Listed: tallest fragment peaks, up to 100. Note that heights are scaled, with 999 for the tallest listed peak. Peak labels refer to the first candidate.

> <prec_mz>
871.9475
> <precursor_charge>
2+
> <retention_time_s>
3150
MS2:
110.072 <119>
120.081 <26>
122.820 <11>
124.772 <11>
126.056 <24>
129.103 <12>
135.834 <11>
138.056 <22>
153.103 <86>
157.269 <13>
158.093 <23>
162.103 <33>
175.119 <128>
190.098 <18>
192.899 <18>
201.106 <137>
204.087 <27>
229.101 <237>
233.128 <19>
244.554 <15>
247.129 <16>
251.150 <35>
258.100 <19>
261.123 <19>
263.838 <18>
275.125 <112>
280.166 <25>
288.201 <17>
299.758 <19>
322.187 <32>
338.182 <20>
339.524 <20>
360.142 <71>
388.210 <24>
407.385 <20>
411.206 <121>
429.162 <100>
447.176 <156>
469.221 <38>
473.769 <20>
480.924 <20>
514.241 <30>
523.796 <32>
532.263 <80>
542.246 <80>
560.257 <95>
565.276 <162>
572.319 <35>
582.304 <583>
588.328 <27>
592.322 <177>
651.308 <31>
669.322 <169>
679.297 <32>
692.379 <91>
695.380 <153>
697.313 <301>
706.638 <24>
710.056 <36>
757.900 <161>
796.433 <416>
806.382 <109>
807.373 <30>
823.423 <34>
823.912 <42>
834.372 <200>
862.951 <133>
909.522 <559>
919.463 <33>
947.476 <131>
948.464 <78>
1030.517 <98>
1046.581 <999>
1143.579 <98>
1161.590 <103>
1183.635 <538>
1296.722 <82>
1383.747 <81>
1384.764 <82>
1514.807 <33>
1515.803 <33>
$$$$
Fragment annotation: 110.072 Imm-H, 120.081 Imm-F, 158.093 y1-17, 175.119 y1, 201.106 a2, 229.101 b2, 233.128 internal PY-28, 247.129 internal HH-28, 251.150 internal LH, 261.123 internal PY, 275.125 internal HH, 322.187 y2, 338.182 internal SLH, 360.142 b3, 388.210 internal LHH, 429.162 b4-18, 447.176 b4, 469.221 internal MSLH, 523.796 y8^2, 532.263 a5, 542.246 b5-18, 560.257 b5, 565.276 y4-17, 582.304 y4, 592.322 y9^2, 669.322 a6, 679.297 b6-18, 692.379 y11^2, 695.380 y5, 697.313 b6, 757.900 y12^2, 796.433 y6, 806.382 a7, 823.423 y13^2, 834.372 b7, 862.951 precursor-18^2, 909.522 y7, 1046.581 y8, 1143.579 b10-18, 1161.590 b10, 1183.635 y9, 1296.722 y10, 1383.747 y11, 1514.807 y12, 1515.803 y12 iso1
ID: PMMSLHHLTIPYFR
Confidence in the match: near certain
Modified residues: none; Molecular formula: C81H123N21O18S2; Calculated monoisotopic mass: 1741.8796 Da; Precursor mass error: +0.5 ppm; Share of listed intensity explained: 84%; Backbone bonds with an ion: 12 of 13; From protein: Alpha-1-antichymotrypsin (SERPINA3, P01011); Organism: Homo sapiens

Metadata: The sample under study is from Homo sapiens. How were the ions fragmented? By HCD.